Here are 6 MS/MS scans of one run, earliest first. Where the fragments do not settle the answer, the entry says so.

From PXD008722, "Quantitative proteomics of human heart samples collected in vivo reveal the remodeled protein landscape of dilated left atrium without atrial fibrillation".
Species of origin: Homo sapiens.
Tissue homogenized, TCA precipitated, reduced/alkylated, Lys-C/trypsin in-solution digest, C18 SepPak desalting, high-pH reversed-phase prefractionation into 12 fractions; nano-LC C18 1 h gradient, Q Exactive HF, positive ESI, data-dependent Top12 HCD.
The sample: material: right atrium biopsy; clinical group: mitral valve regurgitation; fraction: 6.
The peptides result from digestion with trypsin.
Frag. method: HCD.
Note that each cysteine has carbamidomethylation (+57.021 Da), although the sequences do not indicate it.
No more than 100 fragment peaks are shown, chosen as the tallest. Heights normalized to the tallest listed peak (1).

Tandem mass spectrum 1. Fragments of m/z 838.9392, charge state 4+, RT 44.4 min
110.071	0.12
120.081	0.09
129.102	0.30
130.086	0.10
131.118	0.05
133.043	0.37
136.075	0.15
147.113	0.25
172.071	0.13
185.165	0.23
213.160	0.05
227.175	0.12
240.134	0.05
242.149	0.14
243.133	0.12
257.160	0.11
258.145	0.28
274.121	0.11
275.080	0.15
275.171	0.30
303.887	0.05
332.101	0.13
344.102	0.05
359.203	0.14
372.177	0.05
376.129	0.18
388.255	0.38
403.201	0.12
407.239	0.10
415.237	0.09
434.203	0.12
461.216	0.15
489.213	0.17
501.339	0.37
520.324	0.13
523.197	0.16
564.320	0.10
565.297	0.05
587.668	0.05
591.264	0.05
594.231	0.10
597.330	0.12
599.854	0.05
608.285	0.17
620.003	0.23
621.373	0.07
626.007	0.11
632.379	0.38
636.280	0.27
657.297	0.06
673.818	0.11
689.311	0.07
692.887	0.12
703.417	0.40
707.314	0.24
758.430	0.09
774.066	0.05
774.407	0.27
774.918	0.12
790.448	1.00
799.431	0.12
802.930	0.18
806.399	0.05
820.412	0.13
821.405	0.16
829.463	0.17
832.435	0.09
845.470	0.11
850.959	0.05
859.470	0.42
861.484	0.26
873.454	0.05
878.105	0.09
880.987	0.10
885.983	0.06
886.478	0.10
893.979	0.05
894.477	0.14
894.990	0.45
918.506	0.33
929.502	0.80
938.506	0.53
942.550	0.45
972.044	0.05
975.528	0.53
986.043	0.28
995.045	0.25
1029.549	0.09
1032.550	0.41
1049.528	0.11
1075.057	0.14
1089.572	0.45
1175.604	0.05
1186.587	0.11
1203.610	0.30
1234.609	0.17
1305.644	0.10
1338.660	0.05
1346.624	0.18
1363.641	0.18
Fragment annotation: Imm-H (110.071) | y1-H2O (129.102) | y1-NH3 (130.086) | Imm-C(cam) (133.043) | Imm-Y (136.075) | y1 (147.113) | NG internal (172.071) | a2 (185.165) | b2 (213.160) | LI internal (227.175) | IQ internal (242.149) | y2-H2O (257.160) | y2-NH3 (258.145) | IC internal (274.121) | CN internal (275.080) | y2 (275.171) | CNG internal (332.101) | y3 (388.255) | SAML internal (403.201) | b4 (407.239) | b8(2+) (415.237) | y4 (501.339) | b5 (520.324) | b11(2+) (599.854) | b6 (621.373) | b18(3+) (626.007) | y5 (632.379) | y14-NH3(2+) (673.818) | b13(2+) (692.887) | y6 (703.417) | b7 (758.430) | b22(3+) (774.066) | b22(3+) M+1 (774.407) | y7 (790.448) | b15(2+) (802.930) | b8 (829.463) | b16-NH3(2+) (850.959) | b16(2+) (859.470) | y8 (861.484) | b17-H2O(2+) (885.983) | b17-NH3(2+) (886.478) | b17(2+) (894.990) | y9 (918.506) | b18-H2O(2+) (929.502) | b18(2+) (938.506) | b9 (942.550) | y10 (975.528) | b19-H2O(2+) (986.043) | b19(2+) (995.045) | y11 (1032.550) | b20(2+) (1075.057) | y12 (1089.572) | y13-NH3 (1186.587) | y13 (1203.610) | y14-NH3 (1346.624) | y14 (1363.641)
Assignment: IVGHLTHALKQGEYGLASICNGGGGASAMLIQK isolated at M+1
Probability correct: 99%
PTMs: only the fixed ones
Chemical formula: C145H239N43O44S2
Backbone bonds with an ion: 27 of 32
Source protein: Acetyl-CoA acetyltransferase, mitochondrial (ACAT1, P24752)
Species: Homo sapiens

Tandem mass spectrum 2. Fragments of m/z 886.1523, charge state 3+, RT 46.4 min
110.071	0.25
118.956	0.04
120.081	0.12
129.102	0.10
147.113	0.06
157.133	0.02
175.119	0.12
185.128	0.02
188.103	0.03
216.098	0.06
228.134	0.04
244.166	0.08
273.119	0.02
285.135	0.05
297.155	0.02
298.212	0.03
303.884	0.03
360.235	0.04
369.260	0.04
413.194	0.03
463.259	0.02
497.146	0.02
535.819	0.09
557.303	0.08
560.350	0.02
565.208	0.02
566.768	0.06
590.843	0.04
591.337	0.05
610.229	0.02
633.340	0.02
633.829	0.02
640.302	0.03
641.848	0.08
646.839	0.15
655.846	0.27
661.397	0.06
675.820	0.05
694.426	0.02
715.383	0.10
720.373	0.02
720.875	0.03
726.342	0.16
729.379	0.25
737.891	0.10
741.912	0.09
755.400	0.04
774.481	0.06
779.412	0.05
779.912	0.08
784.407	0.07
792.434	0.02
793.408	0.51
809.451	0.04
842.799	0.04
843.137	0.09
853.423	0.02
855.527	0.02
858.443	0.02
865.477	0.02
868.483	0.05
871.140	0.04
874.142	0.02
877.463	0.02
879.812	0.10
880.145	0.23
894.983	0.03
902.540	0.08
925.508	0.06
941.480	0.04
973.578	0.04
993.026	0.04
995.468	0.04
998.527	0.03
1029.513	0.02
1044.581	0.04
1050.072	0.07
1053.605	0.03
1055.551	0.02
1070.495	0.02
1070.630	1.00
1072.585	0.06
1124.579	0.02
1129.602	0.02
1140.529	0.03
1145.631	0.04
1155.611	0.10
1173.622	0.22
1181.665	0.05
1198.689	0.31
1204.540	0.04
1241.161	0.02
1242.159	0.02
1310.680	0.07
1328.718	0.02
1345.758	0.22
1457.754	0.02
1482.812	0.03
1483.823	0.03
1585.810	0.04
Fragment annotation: Imm-H (110.071) | Imm-F (120.081) | y1 (175.119) | HF internal (285.135) | QPA internal (297.155) | y3 (360.235) | HFQ internal (413.194) | b9(2+) (463.259) | y10(2+) (535.819) | b5 (557.303) | y5 (560.350) | y11-H2O(2+) (590.843) | y11-NH3(2+) (591.337) | b12-H2O(2+) (646.839) | b12(2+) (655.846) | y6 (661.397) | b13-H2O(2+) (720.373) | b13-H2O(2+) M+1 (720.875) | b13(2+) (729.379) | y13(2+) (741.912) | b7 (755.400) | y7 (774.481) | b14-H2O(2+) (784.407) | y14(2+) (792.434) | b14(2+) (793.408) | y23(3+) (842.799) | y23(3+) M+1 (843.137) | b8 (868.483) | precursor-H2O(3+) (879.812) | precursor-NH3(3+) (880.145) | y8 (902.540) | b9 (925.508) | b17(2+) (941.480) | y9 (973.578) | y18-NH3(2+) (993.026) | a10 (1044.581) | y19(2+) (1050.072) | y10-NH3 (1053.605) | b10-NH3 (1055.551) | y10 (1070.630) | b10 (1072.585) | a11 (1145.631) | b11-H2O (1155.611) | b11 (1173.622) | y11-NH3 (1181.665) | y11 (1198.689) | b23(2+) (1241.161) | b12 (1310.680) | y12 (1345.758) | b13 (1457.754) | y13 (1482.812) | y13 M+1 (1483.823) | b14 (1585.810)
Assignment: ERASLPTLGFTHFQPAQLTTVGKR isolated at M+1
Probability correct: 95%
PTMs: none
Chemical formula: C119H191N35O34
Backbone bonds with an ion: 17 of 23
Source protein: Adenylosuccinate lyase (ADSL, P30566)
Species: Homo sapiens

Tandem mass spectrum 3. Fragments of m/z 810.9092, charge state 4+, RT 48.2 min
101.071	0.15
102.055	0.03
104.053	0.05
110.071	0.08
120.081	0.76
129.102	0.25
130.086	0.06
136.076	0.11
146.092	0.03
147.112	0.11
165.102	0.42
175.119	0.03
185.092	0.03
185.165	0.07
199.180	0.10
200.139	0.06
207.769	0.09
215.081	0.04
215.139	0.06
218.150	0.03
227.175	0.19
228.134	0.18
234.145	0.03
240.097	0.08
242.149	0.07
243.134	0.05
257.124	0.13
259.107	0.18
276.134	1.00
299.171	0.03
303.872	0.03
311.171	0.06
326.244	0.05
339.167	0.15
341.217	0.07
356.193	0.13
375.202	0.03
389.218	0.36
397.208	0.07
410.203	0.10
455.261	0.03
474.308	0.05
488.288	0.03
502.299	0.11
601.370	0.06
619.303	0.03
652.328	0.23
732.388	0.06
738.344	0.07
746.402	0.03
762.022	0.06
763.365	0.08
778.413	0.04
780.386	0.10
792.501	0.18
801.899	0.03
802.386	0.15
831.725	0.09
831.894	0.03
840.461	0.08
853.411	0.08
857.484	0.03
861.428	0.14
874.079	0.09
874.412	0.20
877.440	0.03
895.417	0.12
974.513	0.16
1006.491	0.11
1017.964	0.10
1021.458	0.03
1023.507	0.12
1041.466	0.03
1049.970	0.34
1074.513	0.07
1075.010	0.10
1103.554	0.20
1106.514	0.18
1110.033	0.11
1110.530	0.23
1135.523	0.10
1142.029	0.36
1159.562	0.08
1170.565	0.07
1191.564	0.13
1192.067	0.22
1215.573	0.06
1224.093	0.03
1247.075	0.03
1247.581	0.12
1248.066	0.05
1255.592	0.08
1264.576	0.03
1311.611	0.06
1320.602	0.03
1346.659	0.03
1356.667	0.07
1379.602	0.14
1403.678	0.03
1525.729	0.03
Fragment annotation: Imm-Q (101.071) | Imm-M (104.053) | Imm-H (110.071) | Imm-F (120.081) | y1-H2O (129.102) | y1-NH3 (130.086) | Imm-Y (136.076) | y1 (147.112) | PS internal (185.092) | LL-CO internal (199.180) | VQ-CO internal (200.139) | TL internal (215.139) | LL internal (227.175) | VQ internal (228.134) | y2 (234.145) | QL internal (242.149) | QQ internal (257.124) | b2-NH3 (259.107) | b2 (276.134) | QVA internal (299.171) | LLV internal (326.244) | LVQ internal (341.217) | VQQ internal (356.193) | b3 (389.218) | y3 (397.208) | VQQV internal (455.261) | a4 (474.308) | b4 (502.299) | b5 (601.370) | y6 (652.328) | y13(2+) (763.365) | y7 (780.386) | y14(2+) (831.894) | b7-NH3 (840.461) | b7 (857.484) | y8 (895.417) | y9-NH3 (1006.491) | y18-CH4SO(2+) (1017.964) | y17(2+) (1021.458) | y9 (1023.507) | y18(2+) (1049.970) | y19-CH4SO(2+) (1074.513) | y19-CH4SO(2+) M+1 (1075.010) | y19(2+) (1106.514) | y20-CH4SO(2+) (1110.033) | y20-CH4SO(2+) M+1 (1110.530) | y20(2+) (1142.029) | y21-CH4SO(2+) (1159.562) | y21(2+) (1191.564) | y21(2+) M+1 (1192.067) | y22-NH3(2+) (1247.075) | y22-NH3(2+) M+1 (1247.581) | y22(2+) (1255.592) | y13 (1525.729)
Assignment: FQLLVQQVALGTM[Oxidation]MHCQTLKDQPSAYSK isolated at M+2
Probability correct: 55%
Alternative assignments: FQLLVQQVALGTMM[Oxidation]HCQTLKDQPSAYSK isolated at M+2 (45%)
Source protein: Elongation factor Ts, mitochondrial (TSFM, P43897)
Species: Homo sapiens

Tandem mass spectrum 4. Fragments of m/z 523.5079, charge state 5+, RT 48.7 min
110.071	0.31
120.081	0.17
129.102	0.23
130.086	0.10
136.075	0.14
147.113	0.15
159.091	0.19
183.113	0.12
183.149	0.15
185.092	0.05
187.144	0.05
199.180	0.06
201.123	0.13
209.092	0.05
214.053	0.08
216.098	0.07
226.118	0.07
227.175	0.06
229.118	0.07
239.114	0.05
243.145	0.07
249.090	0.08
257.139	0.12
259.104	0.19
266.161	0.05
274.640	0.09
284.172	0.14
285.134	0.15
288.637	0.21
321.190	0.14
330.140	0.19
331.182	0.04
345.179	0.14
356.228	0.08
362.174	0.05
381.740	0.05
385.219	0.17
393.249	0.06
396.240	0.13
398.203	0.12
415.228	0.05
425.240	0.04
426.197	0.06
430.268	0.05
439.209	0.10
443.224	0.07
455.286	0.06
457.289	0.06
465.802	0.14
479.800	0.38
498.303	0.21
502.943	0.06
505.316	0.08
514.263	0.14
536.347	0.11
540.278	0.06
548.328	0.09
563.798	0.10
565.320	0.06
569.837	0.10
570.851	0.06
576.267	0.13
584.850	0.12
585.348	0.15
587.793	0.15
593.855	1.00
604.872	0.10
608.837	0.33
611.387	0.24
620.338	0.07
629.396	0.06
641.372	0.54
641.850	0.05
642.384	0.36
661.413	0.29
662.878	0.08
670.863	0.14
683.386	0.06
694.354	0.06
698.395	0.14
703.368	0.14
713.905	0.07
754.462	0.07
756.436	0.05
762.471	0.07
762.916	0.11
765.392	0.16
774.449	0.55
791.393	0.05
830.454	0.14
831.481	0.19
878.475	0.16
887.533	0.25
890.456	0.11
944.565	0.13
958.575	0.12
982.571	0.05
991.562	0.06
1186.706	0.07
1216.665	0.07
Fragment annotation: Imm-H (110.071) | y1-H2O (129.102) | y1-NH3 (130.086) | Imm-Y (136.075) | y1 (147.113) | IS-H2O internal (183.113) | IL-CO internal (199.180) | IS internal (201.123) | b2-NH3 (226.118) | IL internal (227.175) | ID internal (229.118) | TH internal (239.114) | b2 (243.145) | SGN internal (259.104) | y2-H2O (266.161) | y2 (284.172) | SGNA internal (330.140) | b3 (356.228) | b6(2+) (381.740) | y3 (385.219) | b10(3+) (396.240) | PVID internal (425.240) | b7(2+) (430.268) | b8(2+) (479.800) | y4 (498.303) | b9(2+) (536.347) | PISGNA internal (540.278) | y10(2+) (565.320) | b10-H2O(2+) (584.850) | b10-NH3(2+) (585.348) | b10(2+) (593.855) | y11(2+) (608.837) | y5 (611.387) | b11(2+) (642.384) | y13(2+) (713.905) | y6-H2O (756.436) | b6 (762.471) | y6 (774.449) | y7 (887.533) | y8 (958.575) | y18(2+) (982.571) | b10 (1186.706) | y11 (1216.665)
Assignment: NKIHRLPVIDPISGNALYILTHK isolated at M+1
Probability correct: 99%
PTMs: none
Chemical formula: C120H198N34O31
Backbone bonds with an ion: 19 of 22
Source protein: 5'-AMP-activated protein kinase subunit gamma-2 (PRKAG2, Q9UGJ0)
Species: Homo sapiens

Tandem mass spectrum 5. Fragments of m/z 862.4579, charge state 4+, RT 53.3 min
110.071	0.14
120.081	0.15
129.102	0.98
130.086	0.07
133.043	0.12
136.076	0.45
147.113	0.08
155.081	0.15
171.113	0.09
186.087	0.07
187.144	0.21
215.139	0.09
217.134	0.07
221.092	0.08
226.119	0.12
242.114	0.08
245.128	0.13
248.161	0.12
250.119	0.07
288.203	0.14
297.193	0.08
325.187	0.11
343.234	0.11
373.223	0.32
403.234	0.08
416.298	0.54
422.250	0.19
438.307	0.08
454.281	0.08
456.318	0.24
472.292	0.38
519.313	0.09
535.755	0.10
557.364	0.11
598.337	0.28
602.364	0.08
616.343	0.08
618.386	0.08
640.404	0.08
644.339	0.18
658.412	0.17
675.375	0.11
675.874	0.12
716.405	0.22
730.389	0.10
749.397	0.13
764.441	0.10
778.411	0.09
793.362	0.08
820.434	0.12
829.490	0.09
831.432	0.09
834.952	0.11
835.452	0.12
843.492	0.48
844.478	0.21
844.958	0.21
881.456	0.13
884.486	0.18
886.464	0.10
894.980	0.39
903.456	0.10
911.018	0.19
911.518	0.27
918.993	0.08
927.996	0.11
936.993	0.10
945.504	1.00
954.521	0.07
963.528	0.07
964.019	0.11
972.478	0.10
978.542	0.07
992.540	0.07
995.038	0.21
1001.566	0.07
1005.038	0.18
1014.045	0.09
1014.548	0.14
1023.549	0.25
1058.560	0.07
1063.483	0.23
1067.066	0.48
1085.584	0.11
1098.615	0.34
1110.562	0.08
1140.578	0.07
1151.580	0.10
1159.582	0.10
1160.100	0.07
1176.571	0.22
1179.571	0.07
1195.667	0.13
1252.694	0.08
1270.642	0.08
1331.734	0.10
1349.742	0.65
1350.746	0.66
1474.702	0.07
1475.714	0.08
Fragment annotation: Imm-F (120.081) | y1-H2O (129.102) | y1-NH3 (130.086) | Imm-C(cam) (133.043) | Imm-Y (136.076) | y1 (147.113) | b2 (221.092) | y2 (248.161) | PQV internal (325.187) | PFK internal (373.223) | y8(2+) (422.250) | PFKV internal (472.292) | y5 (519.313) | y12(2+) (598.337) | a7 (616.343) | y6 (618.386) | b7 (644.339) | y14(2+) (675.375) | y14(2+) M+1 (675.874) | y8 (843.492) | b10 (903.456) | y18(2+) (911.018) | y18(2+) M+1 (911.518) | y19(2+) (992.540) | y10 (1001.566) | b11 (1063.483) | y11 (1098.615) | b12 (1176.571) | y12 (1195.667) | y13 (1252.694) | y14-H2O (1331.734) | y14 (1349.742) | y14 M+1 (1350.746)
Assignment: YGVGPGITSACIVANYPFKVPGPPGTPQVTAVTK isolated at M+3
Probability correct: 85%
Alternative assignments: YGVGPGITSACIVAN[Deamidated]YPFKVPGPPGTPQVTAVTK isolated at M+2 (15%)
PTMs: only the fixed ones
Chemical formula: C158H247N39O45S
Backbone bonds with an ion: 17 of 33
Source protein: Titin (TTN, Q8WZ42)
Species: Homo sapiens

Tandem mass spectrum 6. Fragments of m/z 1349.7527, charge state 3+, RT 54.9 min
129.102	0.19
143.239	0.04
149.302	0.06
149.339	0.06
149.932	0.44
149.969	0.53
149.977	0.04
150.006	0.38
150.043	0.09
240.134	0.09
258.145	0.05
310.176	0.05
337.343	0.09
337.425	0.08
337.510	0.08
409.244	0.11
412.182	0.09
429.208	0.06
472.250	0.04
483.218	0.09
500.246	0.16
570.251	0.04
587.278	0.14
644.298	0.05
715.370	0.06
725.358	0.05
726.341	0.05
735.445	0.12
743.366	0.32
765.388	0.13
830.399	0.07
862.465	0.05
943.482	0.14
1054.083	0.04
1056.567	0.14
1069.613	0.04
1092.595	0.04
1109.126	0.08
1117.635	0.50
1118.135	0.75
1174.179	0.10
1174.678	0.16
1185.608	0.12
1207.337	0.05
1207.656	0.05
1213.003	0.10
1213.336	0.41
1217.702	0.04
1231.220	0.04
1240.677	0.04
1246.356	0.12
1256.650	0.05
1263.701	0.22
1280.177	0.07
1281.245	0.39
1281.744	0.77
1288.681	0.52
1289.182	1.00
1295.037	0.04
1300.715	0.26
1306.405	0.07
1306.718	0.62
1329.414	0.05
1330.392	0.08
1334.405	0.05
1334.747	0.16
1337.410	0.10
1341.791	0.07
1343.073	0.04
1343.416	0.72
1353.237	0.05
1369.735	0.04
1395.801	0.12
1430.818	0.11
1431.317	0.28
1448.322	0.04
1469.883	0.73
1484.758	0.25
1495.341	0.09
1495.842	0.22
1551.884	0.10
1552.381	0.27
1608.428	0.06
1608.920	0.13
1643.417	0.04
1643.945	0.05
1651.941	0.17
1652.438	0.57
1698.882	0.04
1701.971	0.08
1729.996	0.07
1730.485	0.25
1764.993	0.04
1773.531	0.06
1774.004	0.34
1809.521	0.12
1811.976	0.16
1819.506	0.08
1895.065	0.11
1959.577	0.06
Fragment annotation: y1-H2O (129.102) | b2-H2O (240.134) | b2 (258.145) | y2 (310.176) | y3 (409.244) | b4-NH3 (412.182) | b4 (429.208) | b10(2+) (472.250) | b5-NH3 (483.218) | b5 (500.246) | b6-NH3 (570.251) | b6 (587.278) | b7 (644.298) | a8 (715.370) | b8-H2O (725.358) | b8-NH3 (726.341) | y12(2+) (735.445) | b8 (743.366) | b9 (830.399) | y7 (862.465) | b10 (943.482) | b11 (1056.567) | y19-NH3(2+) (1109.126) | y19(2+) (1117.635) | y19(2+) M+1 (1118.135) | y20(2+) (1174.179) | y20(2+) M+1 (1174.678) | b12 (1185.608) | b13 (1256.650) | b25-NH3(2+) (1280.177) | y22(2+) (1281.245) | y22(2+) M+1 (1281.744) | b25(2+) (1288.681) | b25(2+) M+1 (1289.182) | y11 (1341.791) | precursor-H2O(3+) (1343.073) | precursor-NH3(3+) (1343.416) | b14 (1369.735) | y25(2+) (1430.818) | y25(2+) M+1 (1431.317) | y12 (1469.883) | b15 (1484.758) | y26(2+) (1495.341) | y26(2+) M+1 (1495.842) | y27(2+) (1551.884) | y27(2+) M+1 (1552.381) | y28(2+) (1608.428) | y28(2+) M+1 (1608.920) | y29-NH3(2+) (1643.417) | y29(2+) (1651.941) | y29(2+) M+1 (1652.438) | b17 (1698.882) | y31(2+) (1729.996) | y31(2+) M+1 (1730.485) | y15-H2O (1764.993) | b18 (1811.976)
Assignment: KEGNASGVSLLEALDTILPPTRPTDKPLRLPLQDVYK isolated at M+2
Probability correct: 99%
PTMs: none
Chemical formula: C181H302N48O56
Backbone bonds with an ion: 20 of 36
Source protein: Elongation factor 1-alpha 2 (EEF1A2, Q05639)
Species: Homo sapiens